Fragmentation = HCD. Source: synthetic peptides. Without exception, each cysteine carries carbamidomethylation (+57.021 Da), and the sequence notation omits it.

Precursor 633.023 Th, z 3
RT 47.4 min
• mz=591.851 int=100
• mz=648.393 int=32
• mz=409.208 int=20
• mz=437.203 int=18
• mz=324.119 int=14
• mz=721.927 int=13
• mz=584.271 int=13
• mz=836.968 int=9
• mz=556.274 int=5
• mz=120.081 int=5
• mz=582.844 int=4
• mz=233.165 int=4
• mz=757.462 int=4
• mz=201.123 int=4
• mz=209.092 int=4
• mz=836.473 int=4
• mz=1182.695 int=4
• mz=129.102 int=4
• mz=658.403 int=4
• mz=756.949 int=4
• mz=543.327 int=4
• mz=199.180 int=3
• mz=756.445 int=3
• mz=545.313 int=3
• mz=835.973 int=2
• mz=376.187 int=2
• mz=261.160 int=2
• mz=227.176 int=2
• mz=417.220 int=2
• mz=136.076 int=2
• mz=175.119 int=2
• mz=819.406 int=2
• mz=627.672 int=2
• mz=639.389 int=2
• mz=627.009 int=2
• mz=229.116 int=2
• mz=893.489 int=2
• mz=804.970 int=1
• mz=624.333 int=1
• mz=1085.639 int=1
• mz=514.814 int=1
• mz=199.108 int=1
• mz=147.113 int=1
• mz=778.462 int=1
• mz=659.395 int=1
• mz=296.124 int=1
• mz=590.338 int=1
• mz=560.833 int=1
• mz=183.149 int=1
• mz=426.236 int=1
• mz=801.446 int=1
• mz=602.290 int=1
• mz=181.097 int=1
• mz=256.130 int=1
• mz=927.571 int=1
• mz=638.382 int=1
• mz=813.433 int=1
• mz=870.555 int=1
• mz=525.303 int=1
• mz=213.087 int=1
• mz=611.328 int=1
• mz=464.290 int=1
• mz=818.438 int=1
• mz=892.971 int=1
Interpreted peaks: 175.119 y1 +R | 417.220 y3 +QN | 545.313 y4 +K | 658.403 y5 +L | 757.462 y6 +V | 870.555 y7 +L | 927.571 y8 +G | 464.290 y8 2+ | 514.814 y9 2+ +T | 1085.639 y10 +G | 543.327 y10 2+ | 1182.695 y11 +P | 591.851 y11 2+ | 648.393 y12 2+ +I | 721.927 y13 2+ +F | 778.462 y14 2+ +L | 835.973 y15 2+ +D | 602.290 b5 | 582.844 y11-H2O 2+ | 639.389 y12-H2O 2+ | 209.092 b2-H2O | 324.119 b3-H2O | 437.203 b4-H2O | 584.271 b5-H2O | 199.108 a2 | 627.009 p-H2O 3+ | 201.123 int DL-CO | 213.087 int PD | 229.116 int DL | 233.165 int LF-CO | 256.130 int PGT | 261.160 int LF | 376.187 int DLF | 426.236 int PGTGL | 525.303 int PGTGLV | 120.081 imm(F) | 836.473 y15 2+ M+1
Possible identities:
* EPDLFIPGTGLVLKQNR | very strong, 99%
Modified residues: none; Molecular formula: C86H141N23O25; Theoretical neutral mass: 1896.0469 Da; Bond coverage: 14 of 16; Measured neutral mass: 1896.047 Da